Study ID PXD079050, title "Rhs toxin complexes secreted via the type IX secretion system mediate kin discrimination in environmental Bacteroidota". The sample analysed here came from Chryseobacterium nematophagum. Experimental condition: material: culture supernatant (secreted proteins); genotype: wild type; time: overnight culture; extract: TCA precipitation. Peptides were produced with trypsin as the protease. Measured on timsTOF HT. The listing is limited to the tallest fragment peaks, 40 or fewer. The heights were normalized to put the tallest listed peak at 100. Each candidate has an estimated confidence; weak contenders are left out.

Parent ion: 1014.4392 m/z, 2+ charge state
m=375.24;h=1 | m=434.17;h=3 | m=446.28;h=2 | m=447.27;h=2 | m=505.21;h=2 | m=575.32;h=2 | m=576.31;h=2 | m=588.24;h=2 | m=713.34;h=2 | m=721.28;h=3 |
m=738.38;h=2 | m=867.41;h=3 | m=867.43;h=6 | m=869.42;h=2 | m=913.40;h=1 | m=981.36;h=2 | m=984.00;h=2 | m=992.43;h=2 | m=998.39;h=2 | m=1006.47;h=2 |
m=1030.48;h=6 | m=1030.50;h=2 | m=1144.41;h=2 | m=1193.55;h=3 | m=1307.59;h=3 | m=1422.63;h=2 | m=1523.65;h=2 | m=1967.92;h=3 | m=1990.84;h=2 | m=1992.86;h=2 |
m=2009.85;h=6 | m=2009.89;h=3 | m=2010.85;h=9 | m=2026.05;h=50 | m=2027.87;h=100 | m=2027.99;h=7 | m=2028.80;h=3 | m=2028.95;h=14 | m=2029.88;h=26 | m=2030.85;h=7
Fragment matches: 375.24 (y3) | 446.28 (y4) | 575.32 (y5) | 738.38 (y6) | 867.41 (y7) | 1030.48 (y8) | 1193.55 (y9) | 1307.59 (y10) | 1422.63 (y11) | 1523.65 (y12) | 434.17 (b4) | 505.21 (b5) | 721.28 (b7) | 998.39 (b9) | 588.24 (b6-18) | 981.36 (b9-17) | 1144.41 (b10-17) | 2027.87 (precursor)
Suggested sequence: FGNDATDNYYEYEASLR
Match confidence: 0.90
Mods: none | Cleavages seen: 11 of 16 | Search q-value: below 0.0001 | Source protein: Cell surface protein SprA (sprA, A0A3M7TB84) | Position in protein: 1370-1386 | Residues whose order the peaks leave open: F1-D4, S15-R17